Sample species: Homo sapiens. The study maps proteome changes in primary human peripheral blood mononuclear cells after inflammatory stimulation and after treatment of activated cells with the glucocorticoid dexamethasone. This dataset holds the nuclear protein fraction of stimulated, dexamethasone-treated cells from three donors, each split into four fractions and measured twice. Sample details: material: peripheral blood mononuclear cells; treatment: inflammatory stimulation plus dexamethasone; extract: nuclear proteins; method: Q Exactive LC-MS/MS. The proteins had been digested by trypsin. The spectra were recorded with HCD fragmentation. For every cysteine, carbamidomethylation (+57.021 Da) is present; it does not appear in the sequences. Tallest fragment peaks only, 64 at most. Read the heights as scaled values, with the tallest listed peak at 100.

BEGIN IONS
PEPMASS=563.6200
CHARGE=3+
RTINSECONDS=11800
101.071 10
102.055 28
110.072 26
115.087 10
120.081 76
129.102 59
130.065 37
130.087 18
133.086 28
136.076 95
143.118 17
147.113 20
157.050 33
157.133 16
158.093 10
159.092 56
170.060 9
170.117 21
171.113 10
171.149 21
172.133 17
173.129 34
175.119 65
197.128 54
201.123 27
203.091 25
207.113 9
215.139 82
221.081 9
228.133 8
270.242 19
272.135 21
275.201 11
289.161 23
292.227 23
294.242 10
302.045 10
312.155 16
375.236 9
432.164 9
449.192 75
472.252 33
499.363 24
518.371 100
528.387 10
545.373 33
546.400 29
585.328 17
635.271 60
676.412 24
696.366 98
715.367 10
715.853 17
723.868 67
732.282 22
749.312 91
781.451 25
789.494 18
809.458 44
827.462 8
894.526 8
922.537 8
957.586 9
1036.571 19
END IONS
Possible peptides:
#1 ELSLRDLLNWCNR - 90%
Elemental formula: C72H117N23O22S; Monoisotopic mass: 1687.8464 Da; Bonds covered: 7 of 12; Protein: Midasin (MDN1, Q9NU22); Residues: 544-556; Protein's organism: Homo sapiens; Measured neutral mass: 1687.838 Da; Order taken from the database: E1-L2, S3-L7
Identified fragments:
102.055  a1
158.093  y1-NH3
159.092  imm. W
173.129  internal LS-CO
175.119  y1
201.123  internal LS
215.139  a2
228.133  internal LN
272.135  y2-NH3
289.161  y2
312.155  b3-H2O
432.164  y3-NH3
449.192  y3
472.252  internal SLRD
635.271  y4
696.366  b6-H2O
723.868  y11^2+
732.282  y5-NH3
749.312  y5
809.458  b7-H2O
827.462  b7
922.537  b8-H2O
1036.571  b9-H2O